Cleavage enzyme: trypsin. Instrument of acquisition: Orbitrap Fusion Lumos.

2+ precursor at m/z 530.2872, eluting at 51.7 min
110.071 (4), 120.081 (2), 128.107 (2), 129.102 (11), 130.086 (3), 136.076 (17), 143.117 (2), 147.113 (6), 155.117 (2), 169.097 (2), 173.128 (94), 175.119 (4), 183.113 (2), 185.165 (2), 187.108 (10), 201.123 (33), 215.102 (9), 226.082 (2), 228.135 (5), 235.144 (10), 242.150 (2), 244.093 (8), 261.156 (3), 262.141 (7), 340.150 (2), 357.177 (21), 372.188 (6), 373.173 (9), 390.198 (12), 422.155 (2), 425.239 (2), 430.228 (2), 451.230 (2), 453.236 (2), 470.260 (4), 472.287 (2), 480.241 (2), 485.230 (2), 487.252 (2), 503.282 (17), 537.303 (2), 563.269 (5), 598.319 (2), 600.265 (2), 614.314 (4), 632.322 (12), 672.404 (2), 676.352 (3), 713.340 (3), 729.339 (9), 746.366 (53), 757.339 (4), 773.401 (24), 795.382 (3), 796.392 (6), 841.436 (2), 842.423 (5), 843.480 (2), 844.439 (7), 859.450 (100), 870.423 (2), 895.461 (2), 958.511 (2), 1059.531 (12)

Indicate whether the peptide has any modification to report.
No modifications to list.

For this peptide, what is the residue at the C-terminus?
Lysine (K).

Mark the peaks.
147.11  y1 +K
262.14  y2 +D
390.20  y3 +Q
503.28  y4 +L
632.32  y5 +E
746.37  y6 +N
859.45  y7 +I
430.23  y7++
958.51  y8 +V
201.12  b2 +TV
129.10  y1-H2O
130.09  y1-NH3
372.19  y3-H2O
373.17  y3-NH3
614.31  y5-H2O
729.34  y6-NH3
841.44  y7-H2O
842.42  y7-NH3
183.11  b2-H2O
173.13  a2
226.08  int NE-H2O
228.14  int IN
242.15  int LQ
244.09  int NE
357.18  int INE
470.26  int INEL

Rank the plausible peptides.
TVINELQDK (very high, 99%)

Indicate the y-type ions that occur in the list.
y1, y2, y3, y4, y5, y6, y7 and y8.

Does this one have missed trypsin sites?
None.